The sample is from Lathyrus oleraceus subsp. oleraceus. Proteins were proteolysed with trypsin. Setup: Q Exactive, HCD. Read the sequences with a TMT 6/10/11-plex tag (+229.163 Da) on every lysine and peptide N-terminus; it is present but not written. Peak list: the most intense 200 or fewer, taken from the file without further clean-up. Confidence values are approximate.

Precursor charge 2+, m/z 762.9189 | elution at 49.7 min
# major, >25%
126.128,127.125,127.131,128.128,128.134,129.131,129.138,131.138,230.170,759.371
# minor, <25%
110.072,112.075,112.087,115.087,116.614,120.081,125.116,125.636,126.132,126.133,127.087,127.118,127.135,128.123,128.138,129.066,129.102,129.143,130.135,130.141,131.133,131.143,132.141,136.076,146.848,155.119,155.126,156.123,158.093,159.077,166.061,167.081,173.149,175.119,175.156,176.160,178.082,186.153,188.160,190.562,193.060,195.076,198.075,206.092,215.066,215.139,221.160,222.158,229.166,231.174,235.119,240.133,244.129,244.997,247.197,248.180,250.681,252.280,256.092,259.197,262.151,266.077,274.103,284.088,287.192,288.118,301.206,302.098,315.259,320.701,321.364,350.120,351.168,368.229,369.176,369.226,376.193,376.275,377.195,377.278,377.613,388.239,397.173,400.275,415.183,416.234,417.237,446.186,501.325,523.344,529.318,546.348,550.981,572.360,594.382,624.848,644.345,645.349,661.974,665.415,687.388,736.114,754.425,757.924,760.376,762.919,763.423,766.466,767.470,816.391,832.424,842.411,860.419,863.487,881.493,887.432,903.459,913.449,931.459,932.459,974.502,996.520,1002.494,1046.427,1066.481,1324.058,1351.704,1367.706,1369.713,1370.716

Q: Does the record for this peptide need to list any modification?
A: Nope.

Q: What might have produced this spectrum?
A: GELDDTAAFK
How sure: 99%

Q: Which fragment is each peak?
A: 120.081 is immonium F, 126.128 is tag reporter, 126.132 is tag reporter, 126.133 is tag reporter, 127.118 is tag reporter, 127.125 is tag reporter, 127.131 is tag reporter, 127.135 is tag reporter, 128.123 is tag reporter, 128.128 is tag reporter, 128.134 is tag reporter, 128.138 is tag reporter, 129.131 is tag reporter, 129.138 is tag reporter, 129.143 is tag reporter, 130.135 is tag reporter, 130.141 is tag reporter, 131.133 is tag reporter, 131.138 is tag reporter, 131.143 is tag reporter, 132.141 is tag reporter isotope, 230.170 is whole tag, 231.174 is whole tag isotope, 244.129 is int TAA, 259.197 is a1, 287.192 is b1, 288.118 is int DTA, 376.275 is y1, 377.278 is y1 isotope, 388.239 is a2, 416.234 is b2, 417.237 is b2 isotope, 501.325 is a3, 523.344 is y2, 529.318 is b3, 594.382 is y3, 644.345 is b4, 645.349 is b4 isotope, 665.415 is y4, 759.371 is b5, 760.376 is b5 isotope, 762.919 is parent^2+, 763.423 is parent^2+ isotope, 766.466 is y5, 767.470 is y5 isotope, 832.424 is a6, 842.411 is b6-H2O, 860.419 is b6, 863.487 is y6-H2O, 881.493 is y6, 903.459 is a7, 913.449 is b7-H2O, 931.459 is b7, 932.459 is b7 isotope, 974.502 is a8, 996.520 is y7, 1002.494 is b8

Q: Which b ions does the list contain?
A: b1, b2, b3, b4, b5, b6, b7 and b8.